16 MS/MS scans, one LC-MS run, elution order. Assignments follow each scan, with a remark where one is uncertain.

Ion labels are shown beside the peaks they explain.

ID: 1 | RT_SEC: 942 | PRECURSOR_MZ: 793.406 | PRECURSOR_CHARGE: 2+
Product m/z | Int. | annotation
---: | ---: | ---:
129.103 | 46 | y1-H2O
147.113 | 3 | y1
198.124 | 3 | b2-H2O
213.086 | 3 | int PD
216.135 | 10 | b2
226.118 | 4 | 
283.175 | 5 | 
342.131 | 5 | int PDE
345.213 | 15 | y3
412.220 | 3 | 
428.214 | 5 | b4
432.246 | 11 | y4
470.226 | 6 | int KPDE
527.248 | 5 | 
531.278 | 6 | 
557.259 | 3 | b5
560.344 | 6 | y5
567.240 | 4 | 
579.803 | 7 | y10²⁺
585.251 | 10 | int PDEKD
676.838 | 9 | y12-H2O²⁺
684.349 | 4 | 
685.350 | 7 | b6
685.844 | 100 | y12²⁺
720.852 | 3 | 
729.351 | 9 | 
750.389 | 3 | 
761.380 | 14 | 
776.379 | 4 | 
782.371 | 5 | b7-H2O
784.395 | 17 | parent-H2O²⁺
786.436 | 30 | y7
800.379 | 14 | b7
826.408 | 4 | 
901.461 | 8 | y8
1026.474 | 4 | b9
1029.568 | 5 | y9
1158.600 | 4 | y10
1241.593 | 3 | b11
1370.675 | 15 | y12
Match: SKPDEKDPEKSPTK (confidence 99%)
Formula: C67H112N18O26

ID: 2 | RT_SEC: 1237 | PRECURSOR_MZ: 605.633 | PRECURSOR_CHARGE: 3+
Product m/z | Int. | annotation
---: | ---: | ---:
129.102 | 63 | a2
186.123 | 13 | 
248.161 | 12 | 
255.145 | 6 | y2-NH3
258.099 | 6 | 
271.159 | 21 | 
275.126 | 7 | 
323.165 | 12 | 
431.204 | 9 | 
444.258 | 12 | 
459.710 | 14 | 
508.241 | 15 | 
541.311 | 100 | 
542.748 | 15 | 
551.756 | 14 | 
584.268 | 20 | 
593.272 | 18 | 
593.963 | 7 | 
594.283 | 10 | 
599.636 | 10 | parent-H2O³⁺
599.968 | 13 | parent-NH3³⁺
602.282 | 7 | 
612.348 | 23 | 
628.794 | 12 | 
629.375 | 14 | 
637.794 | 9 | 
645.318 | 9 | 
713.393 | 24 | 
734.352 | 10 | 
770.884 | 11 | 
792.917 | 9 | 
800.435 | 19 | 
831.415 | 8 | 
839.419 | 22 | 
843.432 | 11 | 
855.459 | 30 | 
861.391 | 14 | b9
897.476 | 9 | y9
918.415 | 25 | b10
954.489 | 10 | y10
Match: VGSTTNEATGEAGAISPPR (confidence 60%)

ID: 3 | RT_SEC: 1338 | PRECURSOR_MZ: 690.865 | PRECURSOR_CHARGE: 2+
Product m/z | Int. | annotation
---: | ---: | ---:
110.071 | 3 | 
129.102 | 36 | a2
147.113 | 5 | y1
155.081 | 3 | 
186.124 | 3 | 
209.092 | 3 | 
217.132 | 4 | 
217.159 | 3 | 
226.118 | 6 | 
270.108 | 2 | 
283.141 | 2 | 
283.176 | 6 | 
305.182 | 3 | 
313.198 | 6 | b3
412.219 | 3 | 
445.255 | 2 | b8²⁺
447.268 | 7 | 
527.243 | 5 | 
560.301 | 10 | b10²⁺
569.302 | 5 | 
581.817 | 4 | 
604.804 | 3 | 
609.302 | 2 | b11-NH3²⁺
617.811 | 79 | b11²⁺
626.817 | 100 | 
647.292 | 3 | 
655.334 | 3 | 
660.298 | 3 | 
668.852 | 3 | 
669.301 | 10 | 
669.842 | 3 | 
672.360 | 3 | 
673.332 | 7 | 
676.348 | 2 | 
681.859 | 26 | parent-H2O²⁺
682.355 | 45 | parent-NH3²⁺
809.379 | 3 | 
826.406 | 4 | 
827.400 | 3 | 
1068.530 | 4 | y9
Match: VGRFSVSRTEDK (confidence 90%)
Formula: C58H97N19O20

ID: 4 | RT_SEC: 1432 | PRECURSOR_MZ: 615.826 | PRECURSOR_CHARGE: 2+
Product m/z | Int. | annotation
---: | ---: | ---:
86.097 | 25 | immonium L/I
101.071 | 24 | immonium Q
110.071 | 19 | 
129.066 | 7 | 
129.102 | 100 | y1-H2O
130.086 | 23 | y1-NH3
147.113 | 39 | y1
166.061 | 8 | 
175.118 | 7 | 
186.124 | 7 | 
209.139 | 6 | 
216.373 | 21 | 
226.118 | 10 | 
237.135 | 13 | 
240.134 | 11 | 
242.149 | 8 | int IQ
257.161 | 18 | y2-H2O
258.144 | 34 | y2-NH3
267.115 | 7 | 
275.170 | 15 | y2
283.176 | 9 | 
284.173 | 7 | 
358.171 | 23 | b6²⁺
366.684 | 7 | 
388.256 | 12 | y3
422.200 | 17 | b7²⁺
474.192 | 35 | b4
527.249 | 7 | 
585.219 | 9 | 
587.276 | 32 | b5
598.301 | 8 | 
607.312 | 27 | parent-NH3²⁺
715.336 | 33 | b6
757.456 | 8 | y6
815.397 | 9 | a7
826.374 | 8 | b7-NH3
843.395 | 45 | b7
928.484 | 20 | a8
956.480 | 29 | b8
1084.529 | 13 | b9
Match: RDSDIQQLQK (confidence 99%)
Formula: C50H87N17O19

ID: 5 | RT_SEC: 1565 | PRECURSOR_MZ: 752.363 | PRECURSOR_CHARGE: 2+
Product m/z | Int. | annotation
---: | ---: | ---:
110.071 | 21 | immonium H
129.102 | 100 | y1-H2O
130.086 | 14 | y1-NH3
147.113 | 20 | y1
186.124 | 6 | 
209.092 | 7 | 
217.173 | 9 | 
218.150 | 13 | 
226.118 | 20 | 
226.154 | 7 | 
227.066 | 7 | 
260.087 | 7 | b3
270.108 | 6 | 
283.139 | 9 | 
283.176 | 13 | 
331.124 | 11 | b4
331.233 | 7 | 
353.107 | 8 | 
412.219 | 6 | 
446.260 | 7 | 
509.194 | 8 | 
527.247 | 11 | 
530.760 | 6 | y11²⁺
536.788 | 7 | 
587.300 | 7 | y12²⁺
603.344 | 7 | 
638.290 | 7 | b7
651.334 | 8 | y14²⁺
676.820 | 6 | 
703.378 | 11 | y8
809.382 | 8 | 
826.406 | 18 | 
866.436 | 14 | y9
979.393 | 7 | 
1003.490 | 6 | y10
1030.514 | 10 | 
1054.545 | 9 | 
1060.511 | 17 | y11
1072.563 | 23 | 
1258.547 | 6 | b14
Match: SDGAIGHYSGGGQAVK (confidence 99%)
Formula: C63H98N20O23

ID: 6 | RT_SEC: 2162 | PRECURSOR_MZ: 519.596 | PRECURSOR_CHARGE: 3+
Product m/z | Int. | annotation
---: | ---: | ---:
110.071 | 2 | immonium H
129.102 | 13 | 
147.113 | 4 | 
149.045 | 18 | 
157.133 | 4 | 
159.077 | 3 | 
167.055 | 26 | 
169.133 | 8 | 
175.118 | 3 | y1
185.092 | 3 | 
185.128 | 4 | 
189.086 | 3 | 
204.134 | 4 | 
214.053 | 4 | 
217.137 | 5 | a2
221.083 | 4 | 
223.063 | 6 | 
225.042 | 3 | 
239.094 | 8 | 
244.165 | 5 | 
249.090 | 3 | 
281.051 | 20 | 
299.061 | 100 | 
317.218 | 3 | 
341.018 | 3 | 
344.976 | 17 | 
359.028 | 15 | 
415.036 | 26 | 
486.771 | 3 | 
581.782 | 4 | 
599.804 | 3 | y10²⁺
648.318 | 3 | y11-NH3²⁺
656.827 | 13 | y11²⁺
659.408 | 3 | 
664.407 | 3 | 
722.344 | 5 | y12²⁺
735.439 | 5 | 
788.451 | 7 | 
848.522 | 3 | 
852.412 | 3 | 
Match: LMNSGTAHDWRLR (confidence 90%)
Formula: C66H105N23O19S

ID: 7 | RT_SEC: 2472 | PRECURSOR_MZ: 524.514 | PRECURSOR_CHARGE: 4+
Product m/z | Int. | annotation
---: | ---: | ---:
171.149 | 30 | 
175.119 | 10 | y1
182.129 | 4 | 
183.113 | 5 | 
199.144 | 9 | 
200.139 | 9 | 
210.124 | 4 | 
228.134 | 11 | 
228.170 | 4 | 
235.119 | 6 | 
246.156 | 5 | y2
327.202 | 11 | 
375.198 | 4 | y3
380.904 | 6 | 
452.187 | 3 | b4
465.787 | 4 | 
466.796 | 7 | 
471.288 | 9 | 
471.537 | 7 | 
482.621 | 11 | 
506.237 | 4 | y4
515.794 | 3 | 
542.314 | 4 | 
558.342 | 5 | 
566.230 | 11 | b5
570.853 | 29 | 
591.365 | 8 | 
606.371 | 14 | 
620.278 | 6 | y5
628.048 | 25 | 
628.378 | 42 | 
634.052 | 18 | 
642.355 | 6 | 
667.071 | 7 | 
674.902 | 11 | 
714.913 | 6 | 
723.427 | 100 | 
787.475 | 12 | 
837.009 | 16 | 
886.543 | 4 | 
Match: HEANNLQLKEGLQNMEAR (confidence 90%)
Formula: C86H143N29O30S

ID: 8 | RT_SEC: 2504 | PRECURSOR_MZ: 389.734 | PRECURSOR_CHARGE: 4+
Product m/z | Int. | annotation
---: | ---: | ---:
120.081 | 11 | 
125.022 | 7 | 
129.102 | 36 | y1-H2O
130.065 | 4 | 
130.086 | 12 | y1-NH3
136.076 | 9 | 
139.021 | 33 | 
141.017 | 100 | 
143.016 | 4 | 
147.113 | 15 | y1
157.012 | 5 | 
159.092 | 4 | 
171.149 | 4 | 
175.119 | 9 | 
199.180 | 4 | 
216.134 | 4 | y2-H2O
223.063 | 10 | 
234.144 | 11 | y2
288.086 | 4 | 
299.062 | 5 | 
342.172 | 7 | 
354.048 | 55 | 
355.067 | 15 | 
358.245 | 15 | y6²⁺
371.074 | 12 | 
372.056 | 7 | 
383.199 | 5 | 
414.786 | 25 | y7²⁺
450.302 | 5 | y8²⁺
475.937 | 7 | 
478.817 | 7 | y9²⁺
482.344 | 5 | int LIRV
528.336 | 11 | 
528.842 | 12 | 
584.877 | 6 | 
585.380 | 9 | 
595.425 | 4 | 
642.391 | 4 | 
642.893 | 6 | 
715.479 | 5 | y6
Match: LKDENGALIRVISK (confidence 90%)
Formula: C68H122N20O21

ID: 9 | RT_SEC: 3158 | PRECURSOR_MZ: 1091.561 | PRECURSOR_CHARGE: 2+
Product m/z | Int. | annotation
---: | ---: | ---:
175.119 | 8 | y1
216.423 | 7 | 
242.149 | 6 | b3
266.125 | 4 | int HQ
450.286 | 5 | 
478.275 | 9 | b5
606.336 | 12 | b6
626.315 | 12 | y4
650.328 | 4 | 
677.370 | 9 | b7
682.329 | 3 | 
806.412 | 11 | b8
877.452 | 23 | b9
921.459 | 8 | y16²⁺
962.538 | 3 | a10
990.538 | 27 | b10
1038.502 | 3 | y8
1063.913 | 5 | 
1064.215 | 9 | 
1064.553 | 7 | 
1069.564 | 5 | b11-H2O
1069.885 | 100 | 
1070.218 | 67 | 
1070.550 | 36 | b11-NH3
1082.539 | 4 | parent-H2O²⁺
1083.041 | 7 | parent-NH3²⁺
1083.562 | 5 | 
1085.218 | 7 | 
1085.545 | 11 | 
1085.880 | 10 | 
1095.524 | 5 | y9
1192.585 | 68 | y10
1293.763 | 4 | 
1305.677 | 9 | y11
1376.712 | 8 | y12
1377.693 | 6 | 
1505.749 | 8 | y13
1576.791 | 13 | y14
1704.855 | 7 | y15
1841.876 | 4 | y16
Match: AVAVHQAEALPGPSLDQWHR (confidence 99%)
Formula: C97H148N30O28

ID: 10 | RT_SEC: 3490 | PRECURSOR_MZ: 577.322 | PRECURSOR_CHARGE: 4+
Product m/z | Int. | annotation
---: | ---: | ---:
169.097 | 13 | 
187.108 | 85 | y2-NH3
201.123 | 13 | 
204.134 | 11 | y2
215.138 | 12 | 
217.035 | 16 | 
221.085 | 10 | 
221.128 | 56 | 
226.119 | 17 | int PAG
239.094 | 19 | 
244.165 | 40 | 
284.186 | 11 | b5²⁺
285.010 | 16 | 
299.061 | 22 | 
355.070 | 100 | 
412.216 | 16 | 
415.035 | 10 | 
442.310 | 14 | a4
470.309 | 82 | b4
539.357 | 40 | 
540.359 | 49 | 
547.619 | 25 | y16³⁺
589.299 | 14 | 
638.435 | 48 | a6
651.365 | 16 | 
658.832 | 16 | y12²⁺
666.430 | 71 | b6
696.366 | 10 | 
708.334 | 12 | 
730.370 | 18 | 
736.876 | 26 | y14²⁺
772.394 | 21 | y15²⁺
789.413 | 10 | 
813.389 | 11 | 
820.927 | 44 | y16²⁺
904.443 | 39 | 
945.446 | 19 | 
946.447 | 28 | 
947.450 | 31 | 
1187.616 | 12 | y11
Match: RVTIPVPAGVEDGQTVRMPVGK (confidence 90%)
Formula: C100H172N30O30S

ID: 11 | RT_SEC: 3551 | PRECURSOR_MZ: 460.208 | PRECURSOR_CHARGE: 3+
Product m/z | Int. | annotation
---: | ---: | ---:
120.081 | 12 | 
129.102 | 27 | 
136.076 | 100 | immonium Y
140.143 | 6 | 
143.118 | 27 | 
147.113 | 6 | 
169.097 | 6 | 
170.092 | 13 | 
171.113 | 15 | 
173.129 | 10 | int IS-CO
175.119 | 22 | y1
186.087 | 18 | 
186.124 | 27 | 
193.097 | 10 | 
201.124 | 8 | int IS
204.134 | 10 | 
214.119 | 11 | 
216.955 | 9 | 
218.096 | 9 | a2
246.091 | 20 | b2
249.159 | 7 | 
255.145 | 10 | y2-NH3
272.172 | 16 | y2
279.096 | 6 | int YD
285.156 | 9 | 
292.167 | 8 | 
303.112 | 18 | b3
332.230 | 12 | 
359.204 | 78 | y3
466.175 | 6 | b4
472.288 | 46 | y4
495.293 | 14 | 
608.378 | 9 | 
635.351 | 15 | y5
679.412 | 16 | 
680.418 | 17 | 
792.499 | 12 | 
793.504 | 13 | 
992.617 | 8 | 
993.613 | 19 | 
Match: NMGYYDYISPR (confidence 99%)
Formula: C62H87N15O19S
Another precursor seems to contribute: VANVSLLALYKGK, charge 3, m/z 459.28; its peaks: 147.113: y1; 171.113: b2; 204.134: y2; 285.156: b3; 332.230: y3; 495.293: y4; 608.378: y5; 679.412: y6; 792.499: y7; 992.617: y9

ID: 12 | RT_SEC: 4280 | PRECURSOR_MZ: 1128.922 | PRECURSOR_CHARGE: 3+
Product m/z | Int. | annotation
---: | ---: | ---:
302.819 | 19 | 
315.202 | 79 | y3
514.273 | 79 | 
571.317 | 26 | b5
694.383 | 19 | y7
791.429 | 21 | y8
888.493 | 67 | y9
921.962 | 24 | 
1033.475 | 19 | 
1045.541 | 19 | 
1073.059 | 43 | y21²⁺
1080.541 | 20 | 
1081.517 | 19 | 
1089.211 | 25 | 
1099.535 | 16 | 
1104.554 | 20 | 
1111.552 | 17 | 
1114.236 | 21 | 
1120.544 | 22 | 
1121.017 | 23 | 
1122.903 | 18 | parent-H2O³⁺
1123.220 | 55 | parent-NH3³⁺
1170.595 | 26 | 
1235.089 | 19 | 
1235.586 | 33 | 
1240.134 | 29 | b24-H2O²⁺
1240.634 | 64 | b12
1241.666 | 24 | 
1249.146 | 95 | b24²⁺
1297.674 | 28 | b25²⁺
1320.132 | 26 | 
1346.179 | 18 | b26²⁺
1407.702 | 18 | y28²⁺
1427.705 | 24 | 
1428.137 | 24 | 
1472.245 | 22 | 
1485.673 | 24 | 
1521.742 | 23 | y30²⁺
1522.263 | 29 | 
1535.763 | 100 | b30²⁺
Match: SVRLDVTLSPGDVAGIGWERTEGTPPPPGQPAK (confidence 60%)

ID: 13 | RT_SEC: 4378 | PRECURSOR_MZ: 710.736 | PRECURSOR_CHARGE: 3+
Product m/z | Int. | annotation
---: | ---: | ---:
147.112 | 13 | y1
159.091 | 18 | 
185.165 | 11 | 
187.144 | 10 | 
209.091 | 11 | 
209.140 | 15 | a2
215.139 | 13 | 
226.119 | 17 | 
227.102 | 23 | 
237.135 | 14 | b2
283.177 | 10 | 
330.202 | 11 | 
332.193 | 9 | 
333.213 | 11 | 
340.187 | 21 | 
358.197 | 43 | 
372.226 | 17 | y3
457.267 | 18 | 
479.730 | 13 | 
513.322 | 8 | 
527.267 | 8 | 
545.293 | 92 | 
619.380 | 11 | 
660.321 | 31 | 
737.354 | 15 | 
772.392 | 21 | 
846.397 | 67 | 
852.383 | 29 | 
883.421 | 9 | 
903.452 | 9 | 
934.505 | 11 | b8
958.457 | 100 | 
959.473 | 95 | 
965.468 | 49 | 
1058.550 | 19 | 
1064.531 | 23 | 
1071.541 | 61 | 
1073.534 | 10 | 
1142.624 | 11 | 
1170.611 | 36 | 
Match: HVLNLLDEIENIKQVPQK (confidence 60%)

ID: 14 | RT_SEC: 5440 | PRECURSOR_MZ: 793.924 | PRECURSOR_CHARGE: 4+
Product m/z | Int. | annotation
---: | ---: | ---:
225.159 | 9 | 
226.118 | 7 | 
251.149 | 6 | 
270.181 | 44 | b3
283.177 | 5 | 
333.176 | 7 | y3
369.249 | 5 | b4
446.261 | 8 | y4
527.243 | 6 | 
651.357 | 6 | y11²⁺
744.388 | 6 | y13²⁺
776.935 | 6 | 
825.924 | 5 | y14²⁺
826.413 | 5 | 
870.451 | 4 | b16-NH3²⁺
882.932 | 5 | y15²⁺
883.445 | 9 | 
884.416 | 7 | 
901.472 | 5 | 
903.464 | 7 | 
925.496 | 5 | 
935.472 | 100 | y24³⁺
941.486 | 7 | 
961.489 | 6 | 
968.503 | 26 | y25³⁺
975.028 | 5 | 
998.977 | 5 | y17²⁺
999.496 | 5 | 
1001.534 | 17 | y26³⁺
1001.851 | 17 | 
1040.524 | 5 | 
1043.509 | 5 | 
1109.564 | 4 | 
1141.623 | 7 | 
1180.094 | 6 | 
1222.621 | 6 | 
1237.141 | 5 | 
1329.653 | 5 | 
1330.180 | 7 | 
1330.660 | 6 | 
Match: GLVVPVIRNVETMNYADIERTINELGEK (confidence 90%)
Formula: C138H230N38O45S

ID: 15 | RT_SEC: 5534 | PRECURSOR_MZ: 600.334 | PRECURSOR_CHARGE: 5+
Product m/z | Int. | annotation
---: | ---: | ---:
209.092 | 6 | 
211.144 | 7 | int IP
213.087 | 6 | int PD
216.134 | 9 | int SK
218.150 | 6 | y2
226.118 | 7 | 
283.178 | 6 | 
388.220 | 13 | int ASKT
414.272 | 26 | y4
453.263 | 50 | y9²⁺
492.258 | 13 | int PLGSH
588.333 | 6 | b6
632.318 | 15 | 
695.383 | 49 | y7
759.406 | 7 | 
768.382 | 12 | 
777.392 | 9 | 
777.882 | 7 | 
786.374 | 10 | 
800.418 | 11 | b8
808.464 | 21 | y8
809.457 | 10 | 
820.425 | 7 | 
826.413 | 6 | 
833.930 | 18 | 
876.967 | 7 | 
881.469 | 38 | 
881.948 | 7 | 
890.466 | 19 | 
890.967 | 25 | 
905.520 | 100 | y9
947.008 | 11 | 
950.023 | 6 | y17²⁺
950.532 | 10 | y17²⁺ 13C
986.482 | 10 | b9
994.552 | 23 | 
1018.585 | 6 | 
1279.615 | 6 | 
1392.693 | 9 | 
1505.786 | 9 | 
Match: SLASKTPDWLGYMRFLIIPLGSHPVAK (confidence 90%)
Formula: C141H221N35O35S

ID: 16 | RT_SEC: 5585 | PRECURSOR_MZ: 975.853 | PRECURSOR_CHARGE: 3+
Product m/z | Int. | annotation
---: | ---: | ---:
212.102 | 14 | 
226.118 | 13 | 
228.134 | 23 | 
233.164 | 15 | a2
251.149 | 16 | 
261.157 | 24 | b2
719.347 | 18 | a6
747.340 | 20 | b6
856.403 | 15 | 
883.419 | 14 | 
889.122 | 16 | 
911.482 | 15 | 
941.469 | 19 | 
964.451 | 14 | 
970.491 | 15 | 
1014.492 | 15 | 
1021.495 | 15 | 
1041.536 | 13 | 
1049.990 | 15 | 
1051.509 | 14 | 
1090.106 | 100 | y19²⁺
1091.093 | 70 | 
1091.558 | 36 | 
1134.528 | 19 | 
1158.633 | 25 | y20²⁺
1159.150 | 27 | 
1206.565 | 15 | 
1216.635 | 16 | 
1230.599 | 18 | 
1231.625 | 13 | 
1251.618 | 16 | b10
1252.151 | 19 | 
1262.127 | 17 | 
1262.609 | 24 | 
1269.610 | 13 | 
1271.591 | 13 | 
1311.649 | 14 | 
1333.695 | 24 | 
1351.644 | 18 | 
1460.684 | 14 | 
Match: LFYADHPFIFLVRDNQSGSLLFIGR (confidence 60%)

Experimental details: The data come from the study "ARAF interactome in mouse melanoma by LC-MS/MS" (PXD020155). In terms of species, the sample is from Mus musculus. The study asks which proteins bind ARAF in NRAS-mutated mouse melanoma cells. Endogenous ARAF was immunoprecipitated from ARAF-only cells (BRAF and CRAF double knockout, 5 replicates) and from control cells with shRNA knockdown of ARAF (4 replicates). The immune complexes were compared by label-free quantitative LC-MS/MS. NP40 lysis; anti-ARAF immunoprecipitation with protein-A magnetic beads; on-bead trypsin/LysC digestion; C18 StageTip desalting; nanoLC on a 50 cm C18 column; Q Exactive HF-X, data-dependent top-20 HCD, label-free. Recorded for this sample: strain: NRAS-mutated mouse melanoma cells; material: cultured melanoma cells; medium: HAM F-12 with 10% fetal bovine serum; extract: anti-ARAF immunoprecipitation, on-bead tryptic digest. Proteins were cut into peptides with trypsin. For these measurements the instrument was Q Exactive HF-X and fragmentation was done by HCD.